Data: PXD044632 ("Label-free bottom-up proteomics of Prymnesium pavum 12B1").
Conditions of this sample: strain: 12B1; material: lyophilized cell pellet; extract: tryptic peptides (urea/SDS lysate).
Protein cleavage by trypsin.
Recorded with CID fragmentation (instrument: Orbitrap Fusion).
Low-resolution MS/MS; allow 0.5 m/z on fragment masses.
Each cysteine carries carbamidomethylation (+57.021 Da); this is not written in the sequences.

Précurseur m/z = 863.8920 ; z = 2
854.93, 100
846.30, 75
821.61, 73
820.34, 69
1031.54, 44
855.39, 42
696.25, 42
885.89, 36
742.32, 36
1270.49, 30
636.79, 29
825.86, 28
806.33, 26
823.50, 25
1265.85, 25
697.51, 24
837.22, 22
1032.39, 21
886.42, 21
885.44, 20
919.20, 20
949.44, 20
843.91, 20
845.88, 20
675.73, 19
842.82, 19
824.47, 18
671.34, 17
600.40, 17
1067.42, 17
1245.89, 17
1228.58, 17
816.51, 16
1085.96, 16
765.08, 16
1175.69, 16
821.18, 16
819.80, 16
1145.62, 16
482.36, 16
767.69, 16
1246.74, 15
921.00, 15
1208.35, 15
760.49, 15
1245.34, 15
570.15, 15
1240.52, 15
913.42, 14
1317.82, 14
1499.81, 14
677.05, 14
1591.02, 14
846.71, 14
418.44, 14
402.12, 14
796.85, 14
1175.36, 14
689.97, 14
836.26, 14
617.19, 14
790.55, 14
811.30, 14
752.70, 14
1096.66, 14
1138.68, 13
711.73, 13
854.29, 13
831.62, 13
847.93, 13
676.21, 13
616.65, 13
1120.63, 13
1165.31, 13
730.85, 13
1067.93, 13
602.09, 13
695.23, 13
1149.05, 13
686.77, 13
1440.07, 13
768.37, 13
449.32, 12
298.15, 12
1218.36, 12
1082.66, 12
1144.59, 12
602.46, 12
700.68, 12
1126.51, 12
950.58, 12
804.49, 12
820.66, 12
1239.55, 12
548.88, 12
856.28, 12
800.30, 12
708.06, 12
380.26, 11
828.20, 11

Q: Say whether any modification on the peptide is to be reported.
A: No, nothing to report.

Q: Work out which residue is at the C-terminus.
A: Arginine [R].

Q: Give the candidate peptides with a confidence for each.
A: DATGHTIYGDSGVFMR (98%)

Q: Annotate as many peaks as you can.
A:
811.30  y7
1031.54  y9
1144.59  y10
482.36  b5
1175.69  b12
1228.58  y11-NH3
696.25  b7 or y6
854.93  prec-H2O²⁺
1032.39  y9 M+1